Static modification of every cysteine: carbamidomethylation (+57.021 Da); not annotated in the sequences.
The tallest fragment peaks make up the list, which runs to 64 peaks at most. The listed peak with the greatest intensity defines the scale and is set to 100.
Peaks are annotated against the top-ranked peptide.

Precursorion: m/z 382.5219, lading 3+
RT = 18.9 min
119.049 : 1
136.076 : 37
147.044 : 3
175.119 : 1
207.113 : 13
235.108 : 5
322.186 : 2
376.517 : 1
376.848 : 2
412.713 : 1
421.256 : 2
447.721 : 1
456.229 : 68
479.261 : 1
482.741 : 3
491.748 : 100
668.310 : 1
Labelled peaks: y1 at 175.119, y2 at 322.186, y3 at 421.256, y6^2+ at 412.713, y7^2+ at 456.229, y8^2+ at 491.748, b2 at 235.108, y7-17^2+ at 447.721, y8-18^2+ at 482.741, a2 at 207.113, parent-18^3+ at 376.517, parent-17^3+ at 376.848, imm Y at 136.076
First choice: YASRSCVFR (very strong)
Modifications: only the fixed ones
Calculated mass: 1144.5448 Da
Matched intensity: 97%
Measured neutral mass: 1144.544 Da
Order taken from the database: R4-C6

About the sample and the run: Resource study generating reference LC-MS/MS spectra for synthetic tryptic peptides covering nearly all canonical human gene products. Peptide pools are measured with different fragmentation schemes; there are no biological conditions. Sample conditions: run type: standard. Fragmentation technique: HCD. Source: synthetic peptides.